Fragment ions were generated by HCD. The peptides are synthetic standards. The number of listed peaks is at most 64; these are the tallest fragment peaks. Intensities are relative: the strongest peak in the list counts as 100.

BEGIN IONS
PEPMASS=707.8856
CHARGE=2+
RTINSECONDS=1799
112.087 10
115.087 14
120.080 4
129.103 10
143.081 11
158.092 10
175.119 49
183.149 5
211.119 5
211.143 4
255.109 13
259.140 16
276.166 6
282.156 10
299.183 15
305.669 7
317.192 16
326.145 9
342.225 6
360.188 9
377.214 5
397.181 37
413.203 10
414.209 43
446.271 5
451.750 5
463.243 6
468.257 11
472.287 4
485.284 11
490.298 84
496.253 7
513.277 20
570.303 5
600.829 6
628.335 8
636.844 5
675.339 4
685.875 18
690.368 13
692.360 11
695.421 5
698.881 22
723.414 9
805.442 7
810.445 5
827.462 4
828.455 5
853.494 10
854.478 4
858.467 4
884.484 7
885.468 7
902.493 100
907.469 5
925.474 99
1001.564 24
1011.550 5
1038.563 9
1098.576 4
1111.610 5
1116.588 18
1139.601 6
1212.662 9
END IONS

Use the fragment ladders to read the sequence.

Neutral mass 1413.757 Da (precursor m/z 707.8856, 2+).

y series | from C-terminus | start H2O + H+ (19.018):
y1 175.119: +156.101 = R
y2 276.166: +101.047 = T
y3 377.214: +101.048 = T
y4 490.298: +113.084 = L/I
y6 692.360: +202.062 = a gap that could be A + M, or D + S
y7 805.442: +113.082 = L/I
y8 902.493: +97.051 = P
y9 1001.564: +99.071 = V
y10 1116.588: +115.024 = D
Subtract the last y ion from the whole peptide (MH+): 298.18 = an unresolved gap

The b-ion series, read from the N-terminus, with a start of 1.007 (one proton):
b2 143.081: +142.074 = a mass that would fit A + A
b3 299.183: +156.102 = R
b4 414.209: +115.026 = D
b5 513.277: +99.068 = V
b7 723.414: +210.137 = a gap that could be L/I + P
b8 810.445: +87.031 = S
b9 925.474: +115.029 = D
b10 1038.563: +113.089 = L/I
b11 1139.601: +101.038 = T
From the last b ion to the whole peptide (MH+, less water): 257.15 = a gap that could be E + K, or R + T

These steps get as far as [142.074]RDVPLSDLTTR, leaving the gaps open. L stands for leucine or isoleucine, which have the same mass.

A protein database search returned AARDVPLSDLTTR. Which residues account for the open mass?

142.074 = AA (calculated 142.074)
Peptide mass: 1413.758 Da (calculated).

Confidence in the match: very strong
Assignments:
imm(R-NH3) 112.087
a2 115.087
b2 143.081
y1-NH3 158.092
y1 175.119
PL-CO internal 183.149
PL internal 211.143
y2-NH3 259.140
y2 276.166
b3-NH3 282.156
b3 299.183
b6 2+ 305.669
y3-NH3 360.188
y3 377.214
b4-NH3 397.181
PLSD internal 413.203
b4 414.209
y8 2+ 451.750
b9 2+ 463.243
RDVP internal 468.257
y4-H2O 472.287
a5 485.284
y4 490.298
b5-NH3 496.253
b5 513.277
b11 2+ 570.303
y11-NH3 2+ 628.335
y11 2+ 636.844
y6 692.360
a7 695.421
precursor-H2O 2+ 698.881
b7 723.414
y7 805.442
b8 810.445
y8-H2O 884.484
y8-NH3 885.468
y8 902.493
b9-H2O 907.469
b9 925.474
y9 1001.564
b10 1038.563
y10-H2O 1098.576
a11 1111.610
y10 1116.588
b11 1139.601